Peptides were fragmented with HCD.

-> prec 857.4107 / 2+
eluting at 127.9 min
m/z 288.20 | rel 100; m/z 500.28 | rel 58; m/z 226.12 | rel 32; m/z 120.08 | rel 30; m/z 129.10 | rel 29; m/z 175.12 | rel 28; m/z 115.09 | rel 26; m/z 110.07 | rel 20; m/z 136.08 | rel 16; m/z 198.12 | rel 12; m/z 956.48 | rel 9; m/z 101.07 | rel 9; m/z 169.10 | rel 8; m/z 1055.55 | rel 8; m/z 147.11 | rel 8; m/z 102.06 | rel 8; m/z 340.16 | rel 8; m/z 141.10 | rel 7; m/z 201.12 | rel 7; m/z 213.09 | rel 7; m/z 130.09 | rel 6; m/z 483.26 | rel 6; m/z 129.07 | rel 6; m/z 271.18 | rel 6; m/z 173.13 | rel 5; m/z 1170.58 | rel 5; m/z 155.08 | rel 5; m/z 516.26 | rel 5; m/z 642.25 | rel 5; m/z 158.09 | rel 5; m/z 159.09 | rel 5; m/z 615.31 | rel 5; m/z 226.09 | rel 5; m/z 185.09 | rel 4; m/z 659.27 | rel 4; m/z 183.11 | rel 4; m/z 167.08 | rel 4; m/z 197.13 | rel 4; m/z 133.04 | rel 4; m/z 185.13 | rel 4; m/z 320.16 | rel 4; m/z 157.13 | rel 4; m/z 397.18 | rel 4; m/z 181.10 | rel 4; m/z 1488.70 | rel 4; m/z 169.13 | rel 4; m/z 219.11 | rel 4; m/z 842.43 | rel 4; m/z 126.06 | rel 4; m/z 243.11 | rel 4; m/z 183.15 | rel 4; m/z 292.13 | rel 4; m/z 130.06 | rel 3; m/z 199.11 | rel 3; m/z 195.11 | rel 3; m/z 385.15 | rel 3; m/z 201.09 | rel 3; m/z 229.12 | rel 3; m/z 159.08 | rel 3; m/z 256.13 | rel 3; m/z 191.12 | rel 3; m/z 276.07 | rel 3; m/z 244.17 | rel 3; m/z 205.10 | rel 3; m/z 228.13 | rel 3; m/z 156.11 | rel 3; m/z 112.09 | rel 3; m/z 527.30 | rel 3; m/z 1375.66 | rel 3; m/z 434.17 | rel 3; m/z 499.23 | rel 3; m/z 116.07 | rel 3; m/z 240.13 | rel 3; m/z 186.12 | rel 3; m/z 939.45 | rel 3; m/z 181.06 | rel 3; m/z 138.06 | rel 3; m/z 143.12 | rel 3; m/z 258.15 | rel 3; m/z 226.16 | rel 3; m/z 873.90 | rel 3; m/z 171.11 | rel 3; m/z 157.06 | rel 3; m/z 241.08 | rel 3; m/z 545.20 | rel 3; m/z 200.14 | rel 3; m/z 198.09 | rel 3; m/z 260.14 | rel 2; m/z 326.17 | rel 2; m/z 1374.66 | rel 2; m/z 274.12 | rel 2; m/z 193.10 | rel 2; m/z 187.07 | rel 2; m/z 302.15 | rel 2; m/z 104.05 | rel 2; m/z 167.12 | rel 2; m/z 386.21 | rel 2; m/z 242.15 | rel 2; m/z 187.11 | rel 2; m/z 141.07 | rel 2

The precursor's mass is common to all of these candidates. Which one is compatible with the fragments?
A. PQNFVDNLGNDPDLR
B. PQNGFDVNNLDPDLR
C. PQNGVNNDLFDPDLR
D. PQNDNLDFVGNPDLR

Choose B, PQNGFDVNNLDPDLR. b and y ions that find a matching peak: 8 for A, 14 for B, 9 for C and 7 for D.

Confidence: 0.99
Labelled peaks: 175.12 is y1+ +R, 288.20 is y2+ +L, 500.28 is y4+ +PD, 615.31 is y5+ +D, 842.43 is y7+ +NL, 956.48 is y8+ +N, 1055.55 is y9+ +V, 1170.58 is y10+ +D, 1374.66 is y12+ +GF, 1488.70 is y13+ +N, 226.12 is b2+ +PQ, 340.16 is b3+ +N, 397.18 is b4+ +G, 659.27 is b6+ +FD, 158.09 is y1-NH3+, 271.18 is y2-NH3+, 386.21 is y3-NH3+, 483.26 is y4-NH3+, 939.45 is y8-NH3+, 642.25 is b6-NH3+, 198.12 is a2+, 185.09 is DP-CO internal, 200.14 is NL-CO internal, 201.12 is LD-CO internal, 205.10 is GF internal, 213.09 is DP internal, 228.13 is NL internal, 229.12 is LD internal, 243.11 is QN internal, 326.17 is LDP internal, 434.17 is NGFD internal, 101.07 is immonium Q, 112.09 is immonium R-NH3, 120.08 is immonium F, 1375.66 is y12+ iso1